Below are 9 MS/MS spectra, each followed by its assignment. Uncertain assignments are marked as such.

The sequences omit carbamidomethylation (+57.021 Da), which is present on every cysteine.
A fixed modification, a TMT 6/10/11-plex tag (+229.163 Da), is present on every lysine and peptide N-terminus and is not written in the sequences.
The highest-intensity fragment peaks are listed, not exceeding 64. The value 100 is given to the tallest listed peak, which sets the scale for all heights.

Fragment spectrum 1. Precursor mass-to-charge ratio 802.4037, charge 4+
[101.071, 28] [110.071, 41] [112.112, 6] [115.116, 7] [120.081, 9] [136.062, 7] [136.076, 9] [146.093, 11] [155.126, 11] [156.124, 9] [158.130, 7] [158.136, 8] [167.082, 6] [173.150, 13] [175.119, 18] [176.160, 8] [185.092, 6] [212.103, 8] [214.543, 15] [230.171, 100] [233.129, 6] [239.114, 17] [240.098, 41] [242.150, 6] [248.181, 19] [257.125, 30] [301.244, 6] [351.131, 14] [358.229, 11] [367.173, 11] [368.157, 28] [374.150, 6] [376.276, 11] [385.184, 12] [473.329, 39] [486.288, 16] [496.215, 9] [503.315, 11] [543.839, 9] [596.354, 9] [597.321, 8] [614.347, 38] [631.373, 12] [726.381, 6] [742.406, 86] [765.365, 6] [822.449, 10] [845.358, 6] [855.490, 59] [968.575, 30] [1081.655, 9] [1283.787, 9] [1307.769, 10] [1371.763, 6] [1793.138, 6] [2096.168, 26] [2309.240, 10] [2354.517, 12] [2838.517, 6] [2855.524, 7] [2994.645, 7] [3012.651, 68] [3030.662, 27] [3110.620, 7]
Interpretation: QQQQLLIQQQQQQQQQQTQQNHMS
Confidence: high, 90%
Alternatives: none close
Mods: only the fixed ones
Calculated mass: 3205.5850 Da
Explained intensity: 40%
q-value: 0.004
Peak assignments: intact tag (230.171), b4 (742.406), b5 (855.490), H immonium (110.071), b3 (614.347), b6 (968.575), Q immonium (101.071), b2 (486.288), QQQ internal (385.184), b1 (358.229), b7 (1081.655), b3-NH3 (597.321), y3 (374.150), y7 (845.358)

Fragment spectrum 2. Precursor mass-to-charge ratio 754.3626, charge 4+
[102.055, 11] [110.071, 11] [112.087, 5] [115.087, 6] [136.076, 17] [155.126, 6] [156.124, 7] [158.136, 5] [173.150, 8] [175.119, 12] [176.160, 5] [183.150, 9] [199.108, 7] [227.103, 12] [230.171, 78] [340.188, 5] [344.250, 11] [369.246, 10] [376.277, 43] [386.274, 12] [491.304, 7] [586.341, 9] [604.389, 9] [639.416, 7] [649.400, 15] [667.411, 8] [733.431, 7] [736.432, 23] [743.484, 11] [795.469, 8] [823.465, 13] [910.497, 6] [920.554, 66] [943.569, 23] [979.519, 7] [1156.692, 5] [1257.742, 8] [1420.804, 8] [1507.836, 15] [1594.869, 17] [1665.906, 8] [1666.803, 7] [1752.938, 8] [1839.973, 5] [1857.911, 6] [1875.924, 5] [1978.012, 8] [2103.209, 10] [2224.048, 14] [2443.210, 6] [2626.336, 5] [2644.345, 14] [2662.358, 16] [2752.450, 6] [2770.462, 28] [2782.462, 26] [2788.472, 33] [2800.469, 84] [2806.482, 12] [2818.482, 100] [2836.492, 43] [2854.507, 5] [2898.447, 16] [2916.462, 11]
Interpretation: RPPSSS(+79.97)SS(+79.97)SSASSYTGRPIELDK
Confidence: very low, 20%
Alternatives: RPPSSSS(+79.97)S(+79.97)SSASSYTGRPIELDK [very low, 15%]; RPPSS(+79.97)SSS(+79.97)SSASSYTGRPIELDK [very low, 15%]; RPPSSS(+79.97)SSS(+79.97)SASSYTGRPIELDK [very low, 10%]
Peak assignments under the best match: intact tag (230.171), y1 (376.277), y6 (943.569), b5-H2O (736.432), Y immonium (136.076), y12 (1594.869), y11 (1507.836), b4-H2O (649.400), b6-H3PO4 (823.465), b1 (386.274), E immonium (102.055), y3 (604.389), y13 (1665.906), y10 (1420.804), y9 (1257.742), y14 (1752.938), b4 (667.411), y2 (491.304), a4 (639.416), y4 (733.431), b7-H3PO4 (910.497), y15 (1839.973), PIE internal (340.188), y8 (1156.692), R-NH3 immonium (112.087)

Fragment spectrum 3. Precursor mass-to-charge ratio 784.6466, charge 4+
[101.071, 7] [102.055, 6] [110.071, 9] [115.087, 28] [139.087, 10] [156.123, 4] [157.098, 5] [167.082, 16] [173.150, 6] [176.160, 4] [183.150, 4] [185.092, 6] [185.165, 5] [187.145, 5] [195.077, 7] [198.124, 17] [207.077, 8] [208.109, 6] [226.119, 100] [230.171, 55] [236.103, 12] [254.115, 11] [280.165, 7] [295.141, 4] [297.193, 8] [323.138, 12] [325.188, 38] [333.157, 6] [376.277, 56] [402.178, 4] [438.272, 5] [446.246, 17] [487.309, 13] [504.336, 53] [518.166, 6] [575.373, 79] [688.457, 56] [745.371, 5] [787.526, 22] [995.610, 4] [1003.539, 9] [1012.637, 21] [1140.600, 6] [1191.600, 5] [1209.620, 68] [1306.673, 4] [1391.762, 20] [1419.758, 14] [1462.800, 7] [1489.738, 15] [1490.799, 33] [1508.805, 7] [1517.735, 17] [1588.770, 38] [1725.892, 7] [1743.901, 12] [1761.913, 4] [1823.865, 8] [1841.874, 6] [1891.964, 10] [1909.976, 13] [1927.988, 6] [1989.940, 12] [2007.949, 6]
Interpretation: TDSQSVRHS(+79.97)PIAPSSPS(+79.97)PQVLAQK
Confidence: low, 55%
Alternatives: TDSQSVRHS(+79.97)PIAPSS(+79.97)PSPQVLAQK [very low, 30%]; TDSQSVRHS(+79.97)PIAPS(+79.97)SPSPQVLAQK [very low, 10%]
Peak assignments under the best match: PQ internal (226.119), y3 (575.373), b9-H3PO4 (1209.620), y4 (688.457), y1 (376.277), intact tag (230.171), y2 (504.336), PQV internal (325.188), b12 (1588.770), b12-H3PO4 (1490.799), y5 (787.526), y7 (1012.637), PQ-CO internal (198.124), b11 (1517.735), b2 (446.246), PS-H2O internal (167.082), a11 (1489.738), b11-H3PO4 (1419.758), y2-NH3 (487.309), b7 (1003.539), H immonium (110.071), Q immonium (101.071), b15-H2O (1841.874), PS internal (185.092), b8 (1140.600), PQVL internal (438.272), PS-CO internal (157.098), b10-H3PO4 (1306.673), y7-NH3 (995.610), b15-H3PO4 (1761.913)

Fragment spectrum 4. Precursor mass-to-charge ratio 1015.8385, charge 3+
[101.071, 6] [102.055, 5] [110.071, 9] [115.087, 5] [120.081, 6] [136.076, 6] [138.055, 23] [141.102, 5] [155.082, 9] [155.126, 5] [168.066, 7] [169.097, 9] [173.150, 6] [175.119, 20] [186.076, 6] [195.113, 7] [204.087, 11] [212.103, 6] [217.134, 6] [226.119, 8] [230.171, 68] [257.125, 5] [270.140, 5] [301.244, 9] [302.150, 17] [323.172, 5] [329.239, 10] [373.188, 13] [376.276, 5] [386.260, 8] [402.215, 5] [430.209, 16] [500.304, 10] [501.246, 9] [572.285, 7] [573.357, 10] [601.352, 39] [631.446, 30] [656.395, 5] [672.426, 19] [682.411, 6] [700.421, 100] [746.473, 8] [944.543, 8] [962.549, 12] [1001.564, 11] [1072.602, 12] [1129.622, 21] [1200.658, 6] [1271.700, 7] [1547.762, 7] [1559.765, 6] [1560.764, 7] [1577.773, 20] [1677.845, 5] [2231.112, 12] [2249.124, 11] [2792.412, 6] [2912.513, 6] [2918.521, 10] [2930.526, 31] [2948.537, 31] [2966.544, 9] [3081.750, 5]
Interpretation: VGNTVPFGAGAAVGGGGGSSSS(+79.97)SEDVKR
Confidence: low, 40%
Alternatives: VGNTVPFGAGAAVGGGGGSS(+79.97)SSSEDVKR [very low, 20%]; VGNTVPFGAGAAVGGGGGS(+79.97)SSSSEDVKR [very low, 20%]; VGNTVPFGAGAAVGGGGGSSS(+79.97)SSEDVKR [very low, 15%]
Peak assignments under the best match: b5 (700.421), intact tag (230.171), b4 (601.352), y3 (631.446), b10 (1129.622), y1 (175.119), y15-H3PO4 (1577.773), a5 (672.426), PFG internal (302.150), PFGAG internal (430.209), PFGA internal (373.188), y6 (962.549), b9 (1072.602), b8 (1001.564), b1 (329.239), a4 (573.357), b3 (500.304), a1 (301.244), PFGAGA internal (501.246), y4 (746.473), b2 (386.260), b7 (944.543), b12 (1271.700), b5-H2O (682.411), b11 (1200.658), F immonium (120.081), GAGA internal (257.125), E immonium (102.055)

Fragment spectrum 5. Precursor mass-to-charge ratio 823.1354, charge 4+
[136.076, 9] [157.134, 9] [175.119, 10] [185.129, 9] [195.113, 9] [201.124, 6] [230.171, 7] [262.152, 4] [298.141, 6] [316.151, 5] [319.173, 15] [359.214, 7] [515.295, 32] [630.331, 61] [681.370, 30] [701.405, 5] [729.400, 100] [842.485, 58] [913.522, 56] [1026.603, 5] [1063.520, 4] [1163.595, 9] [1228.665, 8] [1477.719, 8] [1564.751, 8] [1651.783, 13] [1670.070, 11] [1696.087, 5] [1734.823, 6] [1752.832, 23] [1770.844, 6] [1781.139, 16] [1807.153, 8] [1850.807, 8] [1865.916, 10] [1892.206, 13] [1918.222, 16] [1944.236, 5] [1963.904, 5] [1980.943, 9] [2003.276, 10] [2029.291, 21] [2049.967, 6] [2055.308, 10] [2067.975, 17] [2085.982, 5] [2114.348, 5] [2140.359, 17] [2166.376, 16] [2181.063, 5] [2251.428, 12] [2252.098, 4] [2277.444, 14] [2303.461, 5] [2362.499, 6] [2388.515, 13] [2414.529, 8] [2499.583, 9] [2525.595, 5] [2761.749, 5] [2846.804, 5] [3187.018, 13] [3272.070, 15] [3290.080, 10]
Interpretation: EVGDVIALSDITSSGAADRS(+79.97)QEPS(+79.97)PVGSR
Confidence: very low, 30%
Alternatives: EVGDVIALSDITS(+79.97)SGAADRSQEPS(+79.97)PVGSR [very low, 20%]; EVGDVIALSDITSS(+79.97)GAADRSQEPS(+79.97)PVGSR [very low, 15%]; EVGDVIALSDIT(+79.97)SSGAADRSQEPS(+79.97)PVGSR [very low, 15%]
Peak assignments under the best match: b5 (729.400), b4 (630.331), b6 (842.485), b7 (913.522), y7-H3PO4 (681.370), y3 (319.173), y1 (175.119), IA internal (185.129), IA-CO internal (157.134), b10 (1228.665), y18-H3PO4 (1850.807), intact tag (230.171), b1 (359.214), LS internal (201.124), LSD-H2O internal (298.141), LSD internal (316.151), b8 (1026.603), a5 (701.405), y19-H3PO4 (1963.904), y2 (262.152)

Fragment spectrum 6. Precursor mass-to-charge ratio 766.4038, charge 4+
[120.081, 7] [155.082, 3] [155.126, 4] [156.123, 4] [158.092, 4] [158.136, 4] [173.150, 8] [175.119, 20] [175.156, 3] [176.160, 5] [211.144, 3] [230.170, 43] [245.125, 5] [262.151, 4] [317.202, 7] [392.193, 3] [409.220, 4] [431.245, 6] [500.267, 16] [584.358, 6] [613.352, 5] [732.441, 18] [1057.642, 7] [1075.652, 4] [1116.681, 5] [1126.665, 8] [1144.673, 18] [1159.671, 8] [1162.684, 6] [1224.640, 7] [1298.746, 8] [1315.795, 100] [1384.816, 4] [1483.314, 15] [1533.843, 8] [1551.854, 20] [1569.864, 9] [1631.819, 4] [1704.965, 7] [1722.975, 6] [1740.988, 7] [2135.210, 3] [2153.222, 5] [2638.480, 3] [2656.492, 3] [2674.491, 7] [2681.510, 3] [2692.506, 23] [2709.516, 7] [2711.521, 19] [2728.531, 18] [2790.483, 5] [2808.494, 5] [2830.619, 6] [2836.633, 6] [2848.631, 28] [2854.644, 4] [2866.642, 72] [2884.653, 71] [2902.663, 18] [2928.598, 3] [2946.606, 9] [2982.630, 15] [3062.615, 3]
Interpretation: SNSISKS(+79.97)PGPSS(+79.97)PKEPLLFSR
Confidence: low, 55%
Alternatives: SNS(+79.97)ISKSPGPSS(+79.97)PKEPLLFSR [very low, 35%]
Peak assignments under the best match: y9 (1315.795), intact tag (230.170), y1 (175.119), b7-H3PO4 (1144.673), y6 (732.441), b3-H2O (500.267), b9-H3PO4 (1298.746), F immonium (120.081), b1 (317.202), b6-H2O (1057.642), b7-H2O (1224.640), y14-H3PO4 (1722.975), b2 (431.245), PKE internal (584.358), y2-NH3 (245.125), b4-H2O (613.352), b20-H3PO4 (2790.483), y2 (262.151), y10-H3PO4 (1384.816), y1-NH3 (158.092), b6 (1075.652), y3 (409.220), y3-NH3 (392.193)

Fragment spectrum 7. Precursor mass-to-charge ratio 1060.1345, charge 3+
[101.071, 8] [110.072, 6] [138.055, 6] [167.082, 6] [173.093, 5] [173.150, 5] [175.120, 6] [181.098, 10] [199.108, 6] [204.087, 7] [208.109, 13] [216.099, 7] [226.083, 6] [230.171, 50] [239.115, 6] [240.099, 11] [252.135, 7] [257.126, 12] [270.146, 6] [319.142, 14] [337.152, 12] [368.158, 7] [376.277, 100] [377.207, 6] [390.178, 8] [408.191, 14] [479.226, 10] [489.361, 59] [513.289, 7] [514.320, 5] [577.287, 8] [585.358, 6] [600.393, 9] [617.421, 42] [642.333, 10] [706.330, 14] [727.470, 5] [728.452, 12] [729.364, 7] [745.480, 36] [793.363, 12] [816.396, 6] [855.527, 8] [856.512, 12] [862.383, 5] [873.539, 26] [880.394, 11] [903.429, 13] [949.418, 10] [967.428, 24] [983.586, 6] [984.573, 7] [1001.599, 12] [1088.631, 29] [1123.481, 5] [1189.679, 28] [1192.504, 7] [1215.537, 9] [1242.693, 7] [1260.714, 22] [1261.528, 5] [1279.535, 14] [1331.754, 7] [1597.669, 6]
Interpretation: M(+15.99)AEESSSS(+79.97)SSSSS(+79.97)PTAATSQQQQLK
Confidence: very low, 15%
Alternatives: M(+15.99)AEESSSSS(+79.97)SSSS(+79.97)PTAATSQQQQLK [very low, 15%]; M(+15.99)AEESSSSSSS(+79.97)SS(+79.97)PTAATSQQQQLK [very low, 10%]; M(+15.99)AEESSSSSS(+79.97)SSS(+79.97)PTAATSQQQQLK [very low, 10%]
Peak assignments under the best match: y1 (376.277), y2 (489.361), intact tag (230.171), y3 (617.421), y4 (745.480), y7 (1088.631), y8 (1189.679), y5 (873.539), b7 (967.428), y9 (1260.714), b4 (706.330), b7-CH4SO (903.429), y4-NH3 (728.452), QQ internal (257.126), b5 (793.363), y5-NH3 (856.512), y6 (1001.599), b6 (880.394), b7-H2O (949.418), b4-CH4SO (642.333), PT-H2O internal (181.098), y3-NH3 (600.393), Q immonium (101.071), b3 (577.287), SQ internal (216.099), y6-NH3 (984.573), PTA-H2O internal (252.135), b3-CH4SO (513.289), b5-CH4SO (729.364), y10 (1331.754), b6-CH4SO (816.396), b1 (377.207), PTA internal (270.146), PT internal (199.108), b9-H3PO4 (1123.481), y4-H2O (727.470), b6-H2O (862.383), TA internal (173.093)

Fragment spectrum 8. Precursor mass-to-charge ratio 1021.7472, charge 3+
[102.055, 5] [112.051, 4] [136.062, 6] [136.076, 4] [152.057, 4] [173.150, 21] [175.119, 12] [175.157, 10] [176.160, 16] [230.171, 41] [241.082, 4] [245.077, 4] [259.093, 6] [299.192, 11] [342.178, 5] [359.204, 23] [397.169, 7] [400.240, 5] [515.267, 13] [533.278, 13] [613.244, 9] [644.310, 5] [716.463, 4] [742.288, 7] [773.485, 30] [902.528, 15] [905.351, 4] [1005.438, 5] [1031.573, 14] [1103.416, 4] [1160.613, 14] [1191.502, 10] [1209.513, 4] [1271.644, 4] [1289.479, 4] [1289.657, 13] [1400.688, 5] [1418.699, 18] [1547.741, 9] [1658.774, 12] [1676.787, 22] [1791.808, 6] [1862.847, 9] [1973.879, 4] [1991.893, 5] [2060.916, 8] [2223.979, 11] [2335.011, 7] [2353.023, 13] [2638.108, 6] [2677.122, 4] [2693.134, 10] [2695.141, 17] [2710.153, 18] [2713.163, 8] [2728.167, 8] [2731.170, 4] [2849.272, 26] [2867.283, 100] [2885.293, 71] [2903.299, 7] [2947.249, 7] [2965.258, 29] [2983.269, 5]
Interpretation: S(+79.97)TDEYS(+79.97)EADEEEEEEEGKPSR
Confidence: high, 95%
Alternatives: none close
Mods: phosphorylation on S1 and phosphorylation on S6
Calculated mass: 3062.2208 Da
Explained intensity: 45%
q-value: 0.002
Peak assignments: intact tag (230.171), y5 (773.485), y3 (359.204), y12 (1676.787), y10 (1418.699), y6 (902.528), y8 (1160.613), y7 (1031.573), y9 (1289.657), b3-H3PO4 (515.267), y18-H3PO4 (2353.023), y12-H2O (1658.774), y1 (175.119), y17-H3PO4 (2223.979), y14 (1862.847), b3 (613.244), y11 (1547.741), y16-H3PO4 (2060.916), b4 (742.288), b1 (397.169), y13 (1791.808), E immonium (102.055), y3-NH3 (342.178), y15 (1991.893), b4-H3PO4 (644.310), b2-H3PO4 (400.240), y10-H2O (1400.688), y4 (716.463), b7-H3PO4 (1103.416), y9-H2O (1271.644), b5 (905.351), Y immonium (136.076), y15-H2O (1973.879), b9-H3PO4 (1289.479)

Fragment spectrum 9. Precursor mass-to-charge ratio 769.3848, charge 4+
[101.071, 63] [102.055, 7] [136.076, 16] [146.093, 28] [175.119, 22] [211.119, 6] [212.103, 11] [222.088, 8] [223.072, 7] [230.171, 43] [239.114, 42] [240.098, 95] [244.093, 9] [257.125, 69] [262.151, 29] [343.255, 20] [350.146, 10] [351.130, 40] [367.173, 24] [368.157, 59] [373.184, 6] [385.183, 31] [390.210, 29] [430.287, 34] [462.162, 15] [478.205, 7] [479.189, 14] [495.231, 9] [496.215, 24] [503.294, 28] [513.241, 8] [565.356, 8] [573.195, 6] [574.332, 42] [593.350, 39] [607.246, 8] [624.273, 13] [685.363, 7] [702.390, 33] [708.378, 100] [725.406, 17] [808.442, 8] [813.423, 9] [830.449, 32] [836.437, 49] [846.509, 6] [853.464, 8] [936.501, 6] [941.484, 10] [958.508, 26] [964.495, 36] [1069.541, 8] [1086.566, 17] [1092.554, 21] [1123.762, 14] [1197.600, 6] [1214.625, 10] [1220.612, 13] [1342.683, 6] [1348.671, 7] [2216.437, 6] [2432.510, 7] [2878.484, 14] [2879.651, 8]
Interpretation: LSYDQQQQQQQQQQQQQQALQSR
Confidence: very high, 99%
Alternatives: none close
Mods: only the fixed ones
Calculated mass: 3073.5128 Da
Explained intensity: 64%
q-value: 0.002
Peak assignments: b4 (708.378), QQ internal (257.125), Q immonium (101.071), b5 (836.437), intact tag (230.171), y5 (574.332), b3 (593.350), b6 (964.495), b2 (430.287), y6 (702.390), y7 (830.449), QQQ internal (385.183), y2 (262.151), y3 (390.210), y4 (503.294), y8 (958.508), y1 (175.119), b7 (1092.554), b1 (343.255), y9 (1086.566), Y immonium (136.076), b8 (1220.612), y10 (1214.625), y8-NH3 (941.484), DQ internal (244.093), y7-NH3 (813.423), y9-NH3 (1069.541), QQQQ internal (513.241), a5 (808.442), a3 (565.356), y6-NH3 (685.363), b9 (1348.671), a6 (936.501), y10-NH3 (1197.600), y3-NH3 (373.184), y11 (1342.683)

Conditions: Taxonomy: Homo sapiens. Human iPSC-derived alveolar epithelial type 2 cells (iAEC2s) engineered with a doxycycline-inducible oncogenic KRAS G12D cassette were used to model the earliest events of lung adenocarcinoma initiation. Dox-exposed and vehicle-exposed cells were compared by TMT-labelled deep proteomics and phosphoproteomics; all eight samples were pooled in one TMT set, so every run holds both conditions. The proteins were cleaved with trypsin. The data come from Q Exactive HF-X. Fragments with a clear isotope pattern were recalculated as singly charged ions.